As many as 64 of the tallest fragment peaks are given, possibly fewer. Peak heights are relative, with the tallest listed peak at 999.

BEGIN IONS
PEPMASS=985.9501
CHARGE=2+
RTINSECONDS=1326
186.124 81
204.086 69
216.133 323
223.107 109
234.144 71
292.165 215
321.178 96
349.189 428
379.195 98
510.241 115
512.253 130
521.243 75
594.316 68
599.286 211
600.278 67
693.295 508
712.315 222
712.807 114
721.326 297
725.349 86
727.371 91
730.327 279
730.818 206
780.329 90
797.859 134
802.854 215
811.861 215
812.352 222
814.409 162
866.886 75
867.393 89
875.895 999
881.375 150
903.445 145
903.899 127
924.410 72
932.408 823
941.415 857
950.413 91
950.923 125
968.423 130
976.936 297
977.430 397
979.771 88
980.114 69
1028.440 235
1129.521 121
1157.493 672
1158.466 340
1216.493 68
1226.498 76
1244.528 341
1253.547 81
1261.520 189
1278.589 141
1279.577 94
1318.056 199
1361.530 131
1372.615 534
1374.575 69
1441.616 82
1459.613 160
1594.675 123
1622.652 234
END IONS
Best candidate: SYNRGDSTFESKSYKMA - 0.99
Backbone bonds with an ion: 12 of 16 | Source protein: Fibrinogen alpha chain (FGA, P02671)
Annotation: 216.133 internal-SK | 223.107 a2+ | 292.165 internal-YK | 349.189 y3+ | 379.195 internal-KSY | 510.241 internal-SYKM | 512.253 y4+ | 521.243 b4+ | 599.286 y5+ | 693.295 b6+ | 721.326 b13-H2O++ | 727.371 y6+ | 730.327 b13++ | 730.818 b13++ isotope | 780.329 b7+ | 802.854 b14-H2O++ | 811.861 b14++ | 812.352 b14++ isotope | 814.409 y7+ | 866.886 b15-H2O++ | 867.393 b15-NH3++ | 875.895 b15++ | 881.375 b8+ | 932.408 b16-H2O++ | 941.415 b16++ | 976.936 p-H2O++ | 977.430 p-NH3++ | 1028.440 b9+ | 1157.493 b10+ | 1226.498 b11-H2O+ | 1244.528 b11+ | 1278.589 y11+ | 1279.577 y11+ isotope | 1372.615 b12+ | 1441.616 b13-H2O+ | 1459.613 b13+ | 1622.652 b14+

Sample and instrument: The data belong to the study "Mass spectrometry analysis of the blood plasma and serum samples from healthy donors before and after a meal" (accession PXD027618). Organism(s): Homo sapiens. Experimental condition: material: blood serum; clinical group: healthy; extract: endogenous peptides (below 10 kDa ultrafiltrate, C18 desalted). No protease was added before measurement. Acquisition was done on Q Exactive HF.